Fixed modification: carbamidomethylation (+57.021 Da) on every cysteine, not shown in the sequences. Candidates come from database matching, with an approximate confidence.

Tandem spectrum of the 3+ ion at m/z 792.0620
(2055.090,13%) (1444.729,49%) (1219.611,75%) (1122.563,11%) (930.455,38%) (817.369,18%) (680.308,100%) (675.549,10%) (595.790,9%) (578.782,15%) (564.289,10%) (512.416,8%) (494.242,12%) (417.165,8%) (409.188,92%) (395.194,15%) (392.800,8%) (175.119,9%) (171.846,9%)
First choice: RADEAHHIGPAPPAQSYLNMAK
ID confidence: 90%
Next best: nothing close
Monoisotopic mass: 2373.1648 Da | Mass error: -0.3 ppm | Taxon: Nitrososphaera viennensis | Observed mass: 2373.164 Da
Peak annotations:
m/z 1122.563: y10
m/z 1219.611: y11 +P
m/z 1444.729: y14 +GPA
m/z 680.308: b6
m/z 817.369: b7 +H
m/z 409.188: b7²⁺
m/z 930.455: b8 +I
m/z 494.242: b9²⁺ +G

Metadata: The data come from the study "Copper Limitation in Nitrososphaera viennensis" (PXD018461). organism=Nitrososphaera viennensis EN76. The digest was prepared with trypsin. Spectra were acquired on Q Exactive Plus. Fragment peaks have been charge-reduced to 1+ wherever their charge could be determined.